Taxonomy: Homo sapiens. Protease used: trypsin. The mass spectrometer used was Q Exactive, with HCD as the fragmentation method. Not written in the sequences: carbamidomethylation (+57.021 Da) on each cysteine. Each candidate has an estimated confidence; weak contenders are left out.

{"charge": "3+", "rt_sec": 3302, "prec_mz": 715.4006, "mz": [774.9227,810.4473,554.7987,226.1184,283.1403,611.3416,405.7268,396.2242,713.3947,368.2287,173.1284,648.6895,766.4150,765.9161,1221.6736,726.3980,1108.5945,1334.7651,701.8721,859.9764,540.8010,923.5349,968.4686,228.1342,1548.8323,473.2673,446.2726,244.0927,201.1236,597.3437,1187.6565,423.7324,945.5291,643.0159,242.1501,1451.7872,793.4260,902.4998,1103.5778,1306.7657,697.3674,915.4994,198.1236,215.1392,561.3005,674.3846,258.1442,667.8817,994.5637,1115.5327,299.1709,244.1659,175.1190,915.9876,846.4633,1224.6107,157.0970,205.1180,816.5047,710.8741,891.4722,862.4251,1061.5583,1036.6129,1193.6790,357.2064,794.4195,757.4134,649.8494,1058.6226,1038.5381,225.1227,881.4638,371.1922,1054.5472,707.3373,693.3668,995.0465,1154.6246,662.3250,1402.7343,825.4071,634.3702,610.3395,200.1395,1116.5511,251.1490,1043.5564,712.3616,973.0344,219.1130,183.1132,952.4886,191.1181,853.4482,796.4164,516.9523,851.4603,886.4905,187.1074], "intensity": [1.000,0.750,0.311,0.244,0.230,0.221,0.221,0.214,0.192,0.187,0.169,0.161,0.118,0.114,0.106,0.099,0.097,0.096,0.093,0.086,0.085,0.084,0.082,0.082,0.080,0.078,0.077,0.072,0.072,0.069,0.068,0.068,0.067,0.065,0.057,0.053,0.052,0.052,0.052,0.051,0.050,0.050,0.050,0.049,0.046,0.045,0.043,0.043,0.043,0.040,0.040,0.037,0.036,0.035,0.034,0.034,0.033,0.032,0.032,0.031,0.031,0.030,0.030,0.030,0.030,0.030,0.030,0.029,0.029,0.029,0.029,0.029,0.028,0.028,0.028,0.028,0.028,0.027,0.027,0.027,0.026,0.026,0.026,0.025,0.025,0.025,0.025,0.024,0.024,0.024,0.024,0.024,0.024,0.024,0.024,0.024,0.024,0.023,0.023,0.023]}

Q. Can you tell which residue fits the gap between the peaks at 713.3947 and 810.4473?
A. Observed difference: 97.0526. Matching residue: proline (P). Residue mass: 97.0528.

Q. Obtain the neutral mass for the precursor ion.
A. 2143.180 Da, which is the difference m/z − 1.00728 multiplied by 3.

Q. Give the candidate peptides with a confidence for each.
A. GVALHRPDVYLLPPAREQL [90%]

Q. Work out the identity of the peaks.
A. 810.4473 y7 | 554.7987 b10²⁺ | 611.3416 b11²⁺ | 405.7268 y7²⁺ | 713.3947 y6 | 1221.6736 b11 | 1108.5945 b10 | 1334.7651 b12 | 923.5349 y8 | 228.1342 b3 | 473.2673 b9²⁺ | 423.7324 b8²⁺ | 945.5291 b9 | 242.1501 y2-H2O | 793.4260 y7-NH3 | 902.4998 y15²⁺ | 1306.7657 a12 | 667.8817 b12²⁺ | 994.5637 y17²⁺ | 846.4633 b8 | 157.0970 b2 | 1036.6129 y9 | 1193.6790 a11 | 357.2064 y6²⁺ | 371.1922 y3-H2O | 634.3702 b6 | 200.1395 a3

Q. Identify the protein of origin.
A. Immunoglobulin heavy constant mu (IGHM, P01871), residues 323 to 341; it is shared, with other genes numbering 1.

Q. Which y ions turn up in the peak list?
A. y6, y7, y8, y9, y15 and y17.

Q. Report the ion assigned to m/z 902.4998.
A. Ion y15²⁺ is the peak at m/z 902.4998: the last 15 residues (HRPDVYLLPPAREQL), charge 2+.

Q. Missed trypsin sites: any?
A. 1 left uncut: after R16.